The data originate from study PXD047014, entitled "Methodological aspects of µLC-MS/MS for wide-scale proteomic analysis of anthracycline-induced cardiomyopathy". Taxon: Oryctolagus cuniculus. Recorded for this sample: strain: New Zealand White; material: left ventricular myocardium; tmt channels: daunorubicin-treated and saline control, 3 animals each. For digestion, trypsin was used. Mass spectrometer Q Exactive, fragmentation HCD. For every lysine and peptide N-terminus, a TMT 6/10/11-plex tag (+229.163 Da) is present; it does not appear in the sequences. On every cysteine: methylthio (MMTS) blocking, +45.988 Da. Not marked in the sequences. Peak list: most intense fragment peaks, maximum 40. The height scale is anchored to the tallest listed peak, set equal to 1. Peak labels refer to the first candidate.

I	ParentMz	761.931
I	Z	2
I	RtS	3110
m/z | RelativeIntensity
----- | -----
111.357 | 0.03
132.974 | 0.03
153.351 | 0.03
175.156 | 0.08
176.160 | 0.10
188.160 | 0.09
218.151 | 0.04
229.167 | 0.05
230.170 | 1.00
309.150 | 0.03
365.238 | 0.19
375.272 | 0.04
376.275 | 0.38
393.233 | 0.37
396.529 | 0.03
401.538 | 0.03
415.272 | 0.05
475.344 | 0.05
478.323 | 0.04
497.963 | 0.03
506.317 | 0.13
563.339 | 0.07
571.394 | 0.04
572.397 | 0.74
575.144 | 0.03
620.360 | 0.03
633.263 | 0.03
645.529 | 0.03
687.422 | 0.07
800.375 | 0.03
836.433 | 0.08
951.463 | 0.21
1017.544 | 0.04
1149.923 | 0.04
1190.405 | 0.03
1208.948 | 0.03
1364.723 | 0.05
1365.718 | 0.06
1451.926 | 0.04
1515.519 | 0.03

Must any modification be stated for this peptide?
None to report.

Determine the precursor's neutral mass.
1521.847 Da. Working: subtract the proton mass 1.00728 from the m/z, then multiply by 2.

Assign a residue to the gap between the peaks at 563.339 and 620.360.
For a gap of 57.021, the match is glycine (G), with residue mass 57.021.

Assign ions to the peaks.
* 376.275 = y1 +K
* 475.344 = y2 +V
* 572.397 = y3 +P
* 687.422 = y4 +D
* 1017.544 = y8
* 393.233 = b1 +Y
* 506.317 = b2 +L
* 563.339 = b3 +G
* 620.360 = b4 +G
* 836.433 = b6 +TD
* 951.463 = b7 +D
* 365.238 = a1
* 478.323 = a2
* 230.170 = whole tag

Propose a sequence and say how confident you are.
YLGGTDDPVK
Estimated confidence: confident
Other candidates: none

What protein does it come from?
Liver carboxylesterase 1 (P12337), residues 402 to 411; number of other genes with the same peptide: 10.

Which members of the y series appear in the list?
y1, y2, y3, y4 and y8.

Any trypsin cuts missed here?
None present.

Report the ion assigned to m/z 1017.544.
That's y8 at m/z 1017.544, in other words the last 8 residues (GGTDDPVK), charge 1+.